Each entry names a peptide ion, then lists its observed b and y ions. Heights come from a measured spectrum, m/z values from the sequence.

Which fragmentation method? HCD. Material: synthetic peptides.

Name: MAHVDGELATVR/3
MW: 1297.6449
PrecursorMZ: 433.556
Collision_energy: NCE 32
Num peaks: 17
175.119 28 y1
188.121 1 y3(2+)
223.640 2 y4(2+)
274.187 16 y2
340.144 35 b3
370.655 2 b7(2+)
375.235 67 y3
439.212 13 b4
446.272 100 y4
554.239 9 b5
559.356 23 y5
611.261 14 b6
740.303 40 b7
745.420 1 y7
853.387 5 b8
860.447 2 y8
959.516 2 y9

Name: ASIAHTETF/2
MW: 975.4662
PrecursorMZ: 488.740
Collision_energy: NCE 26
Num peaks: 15
159.076 21 b2
166.086 100 y1
267.134 39 y2
355.677 2 b7(2+)
406.201 7 b8(2+)
409.706 9 y7(2+)
453.222 2 y8(2+)
497.224 2 y4
581.304 6 b6
634.283 8 y5
705.320 22 y6
710.347 34 b7
811.394 43 b8
818.404 25 y7
905.436 12 y8

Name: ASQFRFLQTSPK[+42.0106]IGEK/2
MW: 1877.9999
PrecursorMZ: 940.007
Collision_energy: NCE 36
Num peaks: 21
147.113 55 y1
159.076 9 b2
276.155 14 y2
333.177 100 y3
434.203 9 b4
446.261 73 y4
489.761 4 b8(2+)
590.305 23 b5
616.366 6 y5
713.419 50 y6
737.373 11 b6
800.451 17 y7
850.457 30 b7
901.499 4 y8
978.516 38 b8
1079.563 26 b9
1166.595 73 b10
1263.648 12 b11
1433.754 45 b12
1546.838 12 b13
1732.902 4 b15

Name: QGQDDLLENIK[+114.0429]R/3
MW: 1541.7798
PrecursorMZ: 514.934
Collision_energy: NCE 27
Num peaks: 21
175.119 21 y1
186.087 8 b2
265.674 9 y3(2+)
314.146 3 b3
322.696 9 y4(2+)
387.217 11 y5(2+)
417.257 52 y2
443.759 20 y6(2+)
500.301 10 y7(2+)
530.341 30 y3
544.200 22 b5
557.814 6 y8(2+)
615.328 14 y9(2+)
644.384 88 y4
657.284 54 b6
707.868 5 y11(2+)
770.368 15 b7
773.426 100 y5
886.510 21 y6
899.411 6 b8
1013.453 5 b9